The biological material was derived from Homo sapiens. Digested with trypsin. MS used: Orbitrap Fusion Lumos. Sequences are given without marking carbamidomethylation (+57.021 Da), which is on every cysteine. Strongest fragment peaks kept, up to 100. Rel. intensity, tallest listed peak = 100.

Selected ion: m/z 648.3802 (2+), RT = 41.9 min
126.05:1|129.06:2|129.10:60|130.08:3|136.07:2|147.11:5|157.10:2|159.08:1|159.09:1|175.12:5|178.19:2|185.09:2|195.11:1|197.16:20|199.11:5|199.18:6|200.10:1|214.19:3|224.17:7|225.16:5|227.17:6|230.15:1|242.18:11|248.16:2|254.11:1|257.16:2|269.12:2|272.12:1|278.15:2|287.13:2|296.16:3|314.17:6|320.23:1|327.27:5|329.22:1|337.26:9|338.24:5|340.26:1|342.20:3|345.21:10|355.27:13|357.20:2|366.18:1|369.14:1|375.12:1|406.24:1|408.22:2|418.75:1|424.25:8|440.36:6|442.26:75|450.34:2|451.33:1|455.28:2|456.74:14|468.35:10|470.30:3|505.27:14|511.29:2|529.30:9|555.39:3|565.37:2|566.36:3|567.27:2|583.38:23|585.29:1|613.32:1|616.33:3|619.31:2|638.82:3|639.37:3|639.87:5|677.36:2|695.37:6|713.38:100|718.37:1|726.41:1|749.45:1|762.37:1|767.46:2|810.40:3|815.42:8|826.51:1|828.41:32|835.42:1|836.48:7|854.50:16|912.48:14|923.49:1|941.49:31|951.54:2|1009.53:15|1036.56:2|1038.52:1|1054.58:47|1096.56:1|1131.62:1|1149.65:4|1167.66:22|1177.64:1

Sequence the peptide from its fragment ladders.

The 2+ precursor at m/z 648.3802 corresponds to a neutral mass of 1294.746 Da.

y ions: C-terminus first, starting mass water plus a proton (19.018):
y1 147.11: +128.09 = K
y2 248.16: +101.05 = T
y3 345.21: +97.05 = P
y4 442.26: +97.05 = P
y5 529.30: +87.04 = S
y6 616.33: +87.03 = S
y7 713.38: +97.05 = P
y8 828.41: +115.03 = D
y9 941.49: +113.08 = L/I
y10 1054.58: +113.09 = L/I
y11 1167.66: +113.08 = L/I
How far from the last y ion to MH+? 128.09 = K

From the N-terminus, the b series, with one proton (1.007) as its origin:
b2 242.18: +241.17 = a gap that fits K + L/I (order open)
b3 355.27: +113.09 = L/I
b4 468.35: +113.08 = L/I
b5 583.38: +115.03 = D
b7 767.46: +184.08 = a gap that fits P + S (order open)
b8 854.50: +87.04 = S
b9 951.54: +97.04 = P
b11 1149.65: +198.11 = a gap that fits P + T (order open)
Subtract the last b ion from the whole peptide (MH+, less water): 128.09 = K

The matched peptide reads KLLLDPSSPPTK and has a calculated mass of 1294.750 Da. The steps do not tell L from I, so the letters chosen there are not shown by the ladders.

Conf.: 99%
Matched peaks: 147.11 (y1); 248.16 (y2); 345.21 (y3); 442.26 (y4); 529.30 (y5); 616.33 (y6); 713.38 (y7); 828.41 (y8); 941.49 (y9); 1054.58 (y10); 1167.66 (y11); 242.18 (b2); 355.27 (b3); 468.35 (b4); 583.38 (b5); 767.46 (b7); 854.50 (b8); 951.54 (b9); 1149.65 (b11); 129.10 (y1-18); 130.08 (y1-17); 230.15 (y2-18); 424.25 (y4-18); 511.29 (y5-18); 695.37 (y7-18); 810.40 (y8-18); 923.49 (y9-18); 1036.56 (y10-18); 224.17 (b2-18); 225.16 (b2-17); 337.26 (b3-18); 338.24 (b3-17); 450.34 (b4-18); 451.33 (b4-17); 565.37 (b5-18); 566.36 (b5-17); 836.48 (b8-18); 418.75 (b8-18^2); 214.19 (a2); 327.27 (a3); 440.36 (a4); 555.39 (a5); 639.37 (prec-18^2); 639.87 (prec-17^2); 157.10 (internal PS-28); 185.09 (internal PS); 195.11 (internal PP); 199.11 (internal PT); 199.18 (internal LL-28); 227.17 (internal LL); 254.11 (internal PSS-18); 272.12 (internal PSS); 278.15 (internal PPT-18); 296.16 (internal PPT); 340.26 (internal LLL); 342.20 (internal LLD); 455.28 (internal LLLD); 567.27 (internal PSSPPT)
Probable second peptide in the scan: AGASPPPVSELDR [z=2] - 129.06 (b2); 175.12 (y1); 200.10 (b3); 287.13 (b4); 619.31 (y5); 677.36 (b8); 718.37 (y6); 815.42 (y7); 912.48 (y8); 1009.53 (y9); 1096.56 (y10)